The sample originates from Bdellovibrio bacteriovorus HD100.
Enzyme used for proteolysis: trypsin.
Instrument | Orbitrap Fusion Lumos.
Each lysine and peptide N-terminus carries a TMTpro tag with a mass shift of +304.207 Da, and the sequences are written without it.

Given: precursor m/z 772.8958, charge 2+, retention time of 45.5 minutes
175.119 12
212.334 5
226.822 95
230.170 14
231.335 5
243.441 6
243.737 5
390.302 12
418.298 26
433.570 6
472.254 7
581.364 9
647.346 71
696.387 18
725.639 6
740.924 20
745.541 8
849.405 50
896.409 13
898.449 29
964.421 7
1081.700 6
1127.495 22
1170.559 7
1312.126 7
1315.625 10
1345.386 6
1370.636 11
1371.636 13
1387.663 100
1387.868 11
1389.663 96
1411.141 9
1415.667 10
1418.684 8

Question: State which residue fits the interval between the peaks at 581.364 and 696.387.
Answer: They sit 115.023 apart, and that matches aspartate (D) (residue mass 115.027).

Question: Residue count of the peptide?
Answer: It contains 11 residues.

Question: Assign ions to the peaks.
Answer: 175.119 y_1, 647.346 y_6, 849.405 y_8, 1127.495 y_10, 418.298 b_1, 581.364 b_2, 696.387 b_3, 898.449 b_5, 1170.559 b_8, 472.254 y_4-NH3, 390.302 a_1

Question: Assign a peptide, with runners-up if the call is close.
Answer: IYDSDTGNVTR
How sure: high